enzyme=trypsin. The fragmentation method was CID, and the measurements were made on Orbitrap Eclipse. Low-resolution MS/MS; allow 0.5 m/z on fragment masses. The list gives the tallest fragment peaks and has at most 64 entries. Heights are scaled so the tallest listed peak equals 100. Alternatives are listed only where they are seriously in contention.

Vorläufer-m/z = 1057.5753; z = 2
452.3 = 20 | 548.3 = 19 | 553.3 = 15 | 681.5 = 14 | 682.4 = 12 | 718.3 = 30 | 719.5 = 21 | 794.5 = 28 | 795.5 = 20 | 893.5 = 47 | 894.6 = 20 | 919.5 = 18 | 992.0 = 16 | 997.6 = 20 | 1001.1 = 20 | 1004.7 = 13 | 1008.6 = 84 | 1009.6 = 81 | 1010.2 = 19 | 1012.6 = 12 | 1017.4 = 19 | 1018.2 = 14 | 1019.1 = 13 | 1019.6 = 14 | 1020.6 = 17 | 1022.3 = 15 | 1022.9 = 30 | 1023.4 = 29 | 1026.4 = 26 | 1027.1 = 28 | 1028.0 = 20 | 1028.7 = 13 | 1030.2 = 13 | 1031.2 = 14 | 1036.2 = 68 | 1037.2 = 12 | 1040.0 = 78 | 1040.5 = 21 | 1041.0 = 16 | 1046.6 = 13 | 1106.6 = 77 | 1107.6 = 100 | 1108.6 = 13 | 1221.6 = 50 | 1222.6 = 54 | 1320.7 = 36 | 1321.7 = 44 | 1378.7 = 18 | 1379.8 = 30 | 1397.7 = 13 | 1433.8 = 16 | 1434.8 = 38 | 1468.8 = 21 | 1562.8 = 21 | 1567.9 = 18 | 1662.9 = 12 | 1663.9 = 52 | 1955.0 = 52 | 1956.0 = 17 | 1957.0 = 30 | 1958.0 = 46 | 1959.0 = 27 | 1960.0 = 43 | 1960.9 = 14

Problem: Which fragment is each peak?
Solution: b6 = 1008.6 | y11 = 1106.6 | b13-NH3 = 1663.9 | y12 = 1221.6 | b5 = 893.5 | y13 = 1320.7 | y7 = 718.3 | b10-NH3 = 1379.8 | b4 = 794.5 | b5 iso1 = 894.6 | b1 = 452.3 | y5 = 548.3 | b10-H2O = 1378.7 | y14 = 1433.8 | b2 = 553.3 | y10 = 1019.6 | y16 or b13-H2O = 1662.9

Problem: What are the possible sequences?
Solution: (+304.21)-FTQLVDSTTVAVNASTR - near certain

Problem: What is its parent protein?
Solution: Gamma-glutamyl phosphate reductase (proA, A0A291Q8B3), residues 369 to 385.

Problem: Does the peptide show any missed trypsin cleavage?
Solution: Zero.